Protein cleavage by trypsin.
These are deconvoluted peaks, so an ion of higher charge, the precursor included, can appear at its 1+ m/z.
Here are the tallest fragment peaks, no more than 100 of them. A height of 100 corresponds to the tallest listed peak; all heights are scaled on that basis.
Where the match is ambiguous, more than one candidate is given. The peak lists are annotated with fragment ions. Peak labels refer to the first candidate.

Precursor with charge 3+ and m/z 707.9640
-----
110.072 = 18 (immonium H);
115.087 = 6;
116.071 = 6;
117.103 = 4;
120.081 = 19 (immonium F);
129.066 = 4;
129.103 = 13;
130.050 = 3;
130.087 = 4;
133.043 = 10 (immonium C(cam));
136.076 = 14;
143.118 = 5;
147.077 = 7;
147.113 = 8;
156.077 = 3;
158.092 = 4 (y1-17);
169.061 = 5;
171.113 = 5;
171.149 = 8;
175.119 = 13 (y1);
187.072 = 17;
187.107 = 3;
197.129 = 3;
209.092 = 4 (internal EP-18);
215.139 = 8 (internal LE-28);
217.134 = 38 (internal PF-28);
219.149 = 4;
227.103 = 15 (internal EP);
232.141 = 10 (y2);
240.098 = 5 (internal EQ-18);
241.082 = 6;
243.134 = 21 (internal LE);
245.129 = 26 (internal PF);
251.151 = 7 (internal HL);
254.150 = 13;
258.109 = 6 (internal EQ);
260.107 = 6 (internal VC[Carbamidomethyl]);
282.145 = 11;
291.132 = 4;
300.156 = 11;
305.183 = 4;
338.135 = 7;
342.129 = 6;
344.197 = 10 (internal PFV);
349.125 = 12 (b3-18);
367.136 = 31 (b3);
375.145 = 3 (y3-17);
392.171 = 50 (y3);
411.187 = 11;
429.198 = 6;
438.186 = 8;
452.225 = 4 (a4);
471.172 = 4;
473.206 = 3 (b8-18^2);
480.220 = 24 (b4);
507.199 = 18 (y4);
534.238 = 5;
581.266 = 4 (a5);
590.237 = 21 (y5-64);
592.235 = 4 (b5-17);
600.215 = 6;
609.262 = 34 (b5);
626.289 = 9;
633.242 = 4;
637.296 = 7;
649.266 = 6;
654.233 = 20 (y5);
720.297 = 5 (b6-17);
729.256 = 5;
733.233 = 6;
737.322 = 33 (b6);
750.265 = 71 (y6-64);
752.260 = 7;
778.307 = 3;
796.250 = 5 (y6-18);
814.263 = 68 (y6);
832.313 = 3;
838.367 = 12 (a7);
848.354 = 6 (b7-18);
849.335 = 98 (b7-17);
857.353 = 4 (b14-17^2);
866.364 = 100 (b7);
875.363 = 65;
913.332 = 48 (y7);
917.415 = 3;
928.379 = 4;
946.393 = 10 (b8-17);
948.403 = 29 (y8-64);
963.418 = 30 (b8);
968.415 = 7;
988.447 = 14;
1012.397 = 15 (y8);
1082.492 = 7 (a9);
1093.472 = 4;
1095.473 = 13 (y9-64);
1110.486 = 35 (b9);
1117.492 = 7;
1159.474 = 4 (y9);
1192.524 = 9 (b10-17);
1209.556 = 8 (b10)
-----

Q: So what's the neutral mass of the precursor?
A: Multiplying (m/z − 1.00728) by 3 gives a neutral mass of 2120.870 Da.

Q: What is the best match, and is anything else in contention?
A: NDHLEQEPFVVC[Carbamidomethyl]M[Oxidation]DC[Carbamidomethyl]GR
Conf.: 99%

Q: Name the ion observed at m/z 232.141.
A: It is y2 at m/z 232.141: the last 2 residues (GR), charge 1+.